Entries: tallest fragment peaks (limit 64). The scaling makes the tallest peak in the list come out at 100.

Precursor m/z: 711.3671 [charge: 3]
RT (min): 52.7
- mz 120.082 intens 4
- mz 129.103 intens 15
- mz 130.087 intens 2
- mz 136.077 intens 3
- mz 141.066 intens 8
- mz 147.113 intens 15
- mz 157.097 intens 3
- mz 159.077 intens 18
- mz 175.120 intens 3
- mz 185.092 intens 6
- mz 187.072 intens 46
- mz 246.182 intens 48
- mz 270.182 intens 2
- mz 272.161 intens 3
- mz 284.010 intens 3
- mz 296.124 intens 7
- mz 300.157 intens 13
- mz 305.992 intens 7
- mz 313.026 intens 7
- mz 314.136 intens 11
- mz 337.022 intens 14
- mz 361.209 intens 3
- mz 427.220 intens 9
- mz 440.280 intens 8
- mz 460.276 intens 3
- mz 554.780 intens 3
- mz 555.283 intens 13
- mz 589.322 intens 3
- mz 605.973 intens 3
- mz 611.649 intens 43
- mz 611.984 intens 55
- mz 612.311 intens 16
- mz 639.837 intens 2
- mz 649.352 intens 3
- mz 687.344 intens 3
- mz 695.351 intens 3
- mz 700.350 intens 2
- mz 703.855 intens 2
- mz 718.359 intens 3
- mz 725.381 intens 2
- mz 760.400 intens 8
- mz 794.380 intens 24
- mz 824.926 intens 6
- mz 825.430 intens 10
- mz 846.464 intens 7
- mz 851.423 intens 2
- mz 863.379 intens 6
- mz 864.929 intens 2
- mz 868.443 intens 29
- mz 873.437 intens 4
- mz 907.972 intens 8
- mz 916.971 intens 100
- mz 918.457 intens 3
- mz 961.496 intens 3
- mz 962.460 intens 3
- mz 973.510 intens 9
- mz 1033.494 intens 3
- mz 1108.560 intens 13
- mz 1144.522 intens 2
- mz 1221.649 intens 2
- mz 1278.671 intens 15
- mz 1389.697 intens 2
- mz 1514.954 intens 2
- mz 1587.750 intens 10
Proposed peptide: GELPSELQGIFDKEEVDVK (prob. 0.99)
Elemental formula: C94H150N22O34; Mass error: +5.1 ppm; Share of listed intensity explained: 79%; Protein's organism: Homo sapiens; Precursor neutral mass: 2131.079 Da
Identified fragments: 120.082 (F immonium) | 129.103 (y1-H2O) | 130.087 (y1-NH3) | 147.113 (y1) | 157.097 (PS-CO internal) | 159.077 (a2) | 185.092 (PS internal) | 187.072 (b2) | 246.182 (y2) | 272.161 (a3) | 296.124 (PSE-H2O internal) | 300.157 (b3) | 314.136 (PSE internal) | 361.209 (y3) | 427.220 (ELPS internal) | 460.276 (y4) | 554.780 (y9++) | 555.283 (PSELQ internal) | 589.322 (y5) | 611.649 (y16+++) | 611.984 (y16+++ M+1) | 639.837 (y11++) | 695.351 (y12-NH3++) | 700.350 (y6-H2O) | 703.855 (y12++) | 718.359 (y6) | 760.400 (y13++) | 824.926 (y14++) | 825.430 (y14++ M+1) | 846.464 (y7) | 868.443 (y15++) | 907.972 (y16-H2O++) | 916.971 (y16++) | 961.496 (y8) | 973.510 (y17++) | 1108.560 (y9) | 1221.649 (y10) | 1278.671 (y11) | 1389.697 (y12-NH3)

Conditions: Derived from Homo sapiens. Protease for the digest: trypsin. Ion dissociation was performed by HCD.